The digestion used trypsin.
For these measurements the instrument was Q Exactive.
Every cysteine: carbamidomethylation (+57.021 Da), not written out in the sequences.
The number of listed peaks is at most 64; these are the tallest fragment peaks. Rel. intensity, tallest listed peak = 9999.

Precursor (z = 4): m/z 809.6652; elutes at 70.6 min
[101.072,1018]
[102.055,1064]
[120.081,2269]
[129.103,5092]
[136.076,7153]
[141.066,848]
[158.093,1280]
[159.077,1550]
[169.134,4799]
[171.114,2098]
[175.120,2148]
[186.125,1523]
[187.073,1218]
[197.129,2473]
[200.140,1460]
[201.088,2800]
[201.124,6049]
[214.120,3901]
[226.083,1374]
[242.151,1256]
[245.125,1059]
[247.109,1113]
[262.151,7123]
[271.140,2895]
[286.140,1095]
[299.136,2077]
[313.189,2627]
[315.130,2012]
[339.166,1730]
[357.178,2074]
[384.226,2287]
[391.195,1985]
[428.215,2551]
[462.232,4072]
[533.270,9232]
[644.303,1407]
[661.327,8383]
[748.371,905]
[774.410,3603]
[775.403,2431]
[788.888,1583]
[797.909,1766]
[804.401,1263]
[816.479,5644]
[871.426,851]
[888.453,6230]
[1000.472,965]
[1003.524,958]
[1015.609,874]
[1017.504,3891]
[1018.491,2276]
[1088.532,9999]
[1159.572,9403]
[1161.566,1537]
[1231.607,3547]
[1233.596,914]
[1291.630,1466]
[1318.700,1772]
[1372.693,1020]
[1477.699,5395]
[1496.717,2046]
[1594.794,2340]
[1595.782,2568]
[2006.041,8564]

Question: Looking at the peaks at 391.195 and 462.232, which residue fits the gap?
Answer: The peaks are 71.037 apart, matching alanine (A) with residue mass 71.037.

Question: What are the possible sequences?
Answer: ADLGAYQNRLEYTVIGVNVAAENLQAAESR
How sure: 0.99

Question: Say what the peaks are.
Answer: 175.120: y1+ +R, 262.151: y2+ +S, 391.195: y3+ +E, 462.232: y4+ +A, 533.270: y5+ +A, 661.327: y6+ +Q, 774.410: y7+ +L, 888.453: y8+ +N, 1017.504: y9+ +E, 1088.532: y10+ +A, 1159.572: y11+ +A, 1372.693: y13+ +NV, 187.073: b2+ +AD, 357.178: b4+ +LG, 428.215: b5+ +A, 1231.607: b11+, 748.371: b13++ +YT, 1594.794: b14+ +V, 797.909: b14++, 158.093: y1-NH3+, 245.125: y2-NH3+, 644.303: y6-NH3+, 871.426: y8-NH3+, 1000.472: y9-NH3+, 339.166: b4-H2O+, 1477.699: b13-H2O+, 788.888: b14-H2O++, 159.077: a2+, 171.114: int LG, 186.125: int VN-CO, 201.088: int AE, 201.124: int TV, 214.120: int VN, 242.151: int LQ, 271.140: int GVN, 286.140: int DLG, 313.189: int VNV, 315.130: int AEN, 384.226: int IGVN, 101.072: Q immonium, 102.055: E immonium, 136.076: Y immonium

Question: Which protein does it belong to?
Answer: Flagellar filament 33 kDa core protein (P21989, Treponema phagedenis), residues 215 to 244 (shared; other genes: 1).

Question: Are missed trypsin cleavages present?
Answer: 1, after R9.

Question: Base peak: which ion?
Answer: Ion y10+ is the peak at m/z 1088.532: the last 10 residues (AENLQAAESR), charge 1+.